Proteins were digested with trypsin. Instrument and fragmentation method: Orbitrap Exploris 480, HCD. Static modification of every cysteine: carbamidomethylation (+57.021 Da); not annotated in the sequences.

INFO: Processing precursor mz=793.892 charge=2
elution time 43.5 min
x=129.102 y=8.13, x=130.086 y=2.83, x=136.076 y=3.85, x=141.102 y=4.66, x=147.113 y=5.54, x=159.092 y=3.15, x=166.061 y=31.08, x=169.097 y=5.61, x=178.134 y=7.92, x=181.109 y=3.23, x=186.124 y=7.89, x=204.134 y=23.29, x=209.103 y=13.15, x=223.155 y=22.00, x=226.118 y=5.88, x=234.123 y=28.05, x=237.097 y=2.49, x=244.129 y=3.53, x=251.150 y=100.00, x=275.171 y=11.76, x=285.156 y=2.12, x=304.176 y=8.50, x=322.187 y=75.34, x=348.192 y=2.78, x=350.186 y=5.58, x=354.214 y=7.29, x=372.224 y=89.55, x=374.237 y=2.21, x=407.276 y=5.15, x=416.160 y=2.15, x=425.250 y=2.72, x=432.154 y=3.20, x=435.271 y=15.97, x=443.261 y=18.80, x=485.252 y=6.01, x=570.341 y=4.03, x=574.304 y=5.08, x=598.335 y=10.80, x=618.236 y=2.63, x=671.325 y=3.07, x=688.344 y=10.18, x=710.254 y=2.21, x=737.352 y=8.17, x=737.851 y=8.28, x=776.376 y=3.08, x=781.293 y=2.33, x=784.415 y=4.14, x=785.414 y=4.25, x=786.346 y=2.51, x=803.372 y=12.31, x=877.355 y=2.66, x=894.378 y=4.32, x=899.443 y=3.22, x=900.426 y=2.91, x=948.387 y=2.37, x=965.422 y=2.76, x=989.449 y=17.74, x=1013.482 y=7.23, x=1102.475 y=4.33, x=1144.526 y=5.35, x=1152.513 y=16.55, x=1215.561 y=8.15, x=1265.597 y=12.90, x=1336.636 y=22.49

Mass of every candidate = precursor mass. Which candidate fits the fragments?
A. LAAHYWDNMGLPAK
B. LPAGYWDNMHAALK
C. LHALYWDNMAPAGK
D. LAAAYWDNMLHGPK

The peptide is LHALYWDNMAPAGK (C).

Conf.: 99%
Labelled peaks: y1-H2O 129.102, y1-NH3 130.086, imm(Y) 136.076, int AP-CO 141.102, y1 147.113, imm(W) 159.092, int AP 169.097, int HA-CO 181.109, y2-H2O 186.124, y2 204.134, int HA 209.103, a2 223.155, int PAG 226.118, b2 251.150, y3 275.171, b3-H2O 304.176, b3 322.187, int ALY 348.192, y4-H2O 354.214, y4 372.224, a4 407.276, int WDN 416.160, int DNMA 432.154, b4 435.271, y5 443.261, int HALY 485.252, a5 570.341, y6 574.304, b5 598.335, y7 688.344, y13++ 737.352, y13++ iso1 737.851, b6 784.415, y8-NH3 786.346, y8 803.372, b7 899.443, y9 989.449, b8 1013.482, b9 1144.526, y10 1152.513, b10 1215.561, y11 1265.597, y12 1336.636